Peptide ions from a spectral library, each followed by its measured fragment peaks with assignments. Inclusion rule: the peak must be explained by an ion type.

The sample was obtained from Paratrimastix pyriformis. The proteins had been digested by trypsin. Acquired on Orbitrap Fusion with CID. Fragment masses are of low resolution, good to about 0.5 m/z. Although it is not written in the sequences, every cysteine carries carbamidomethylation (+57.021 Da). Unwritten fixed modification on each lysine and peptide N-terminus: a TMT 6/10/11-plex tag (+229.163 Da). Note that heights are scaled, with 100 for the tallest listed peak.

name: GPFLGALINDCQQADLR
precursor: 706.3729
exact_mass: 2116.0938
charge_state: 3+
ions:
- [288.3, 48.9, "y2"]
- [403.2, 40.2, "y3"]
- [474.2, 36.5, "y4"]
- [499.9, 78.7, "b8²⁺"]
- [560.2, 51.6, "y9²⁺"]
- [602.4, 28.6, "y5"]
- [617.0, 48.5, "y10²⁺"]
- [644.3, 25.0, "b4"]
- [673.5, 25.9, "y11²⁺ or a5"]
- [685.7, 25.1, "b11-H2O²⁺"]
- [694.5, 71.5, "b11²⁺"]
- [730.2, 30.4, "y6"]
- [772.5, 100.0, "b6"]
- [822.5, 46.1, "b13²⁺"]
- [849.3, 32.9, "b14-H2O²⁺"]
- [858.0, 90.5, "b14²⁺"]
- [885.5, 90.7, "b7"]
- [915.5, 33.4, "b15²⁺"]
- [972.1, 57.0, "b16²⁺"]
- [998.9, 62.5, "b8"]
- [1005.4, 31.1, "y8"]
- [1119.6, 92.0, "y9"]
Probability correct: 0.99

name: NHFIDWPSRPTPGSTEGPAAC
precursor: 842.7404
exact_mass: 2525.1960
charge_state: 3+
ions:
- [250.1, 6.9, "y2"]
- [418.2, 11.2, "y4"]
- [429.0, 12.2, "b5²⁺"]
- [475.2, 14.5, "y5"]
- [604.2, 5.0, "y6"]
- [692.2, 27.5, "b9²⁺"]
- [703.9, 11.5, "b17³⁺"]
- [736.4, 19.5, "b18³⁺"]
- [743.0, 10.6, "y15²⁺"]
- [760.0, 100.0, "b19³⁺"]
- [783.6, 87.0, "b20³⁺"]
- [791.2, 71.3, "b11²⁺"]
- [856.4, 16.8, "b5"]
- [857.5, 8.7, "b5 M+1"]
- [911.8, 18.5, "b14²⁺"]
- [946.4, 20.4, "y10"]
- [947.5, 9.9, "y10 M+1"]
- [962.3, 28.2, "b15²⁺"]
- [1027.0, 83.5, "b16²⁺"]
- [1042.5, 5.6, "b6"]
- [1055.0, 27.0, "b17²⁺"]
- [1139.6, 83.9, "b7"]
- [1144.7, 5.9, "y12"]
- [1174.6, 15.7, "b20²⁺"]
Probability correct: 0.99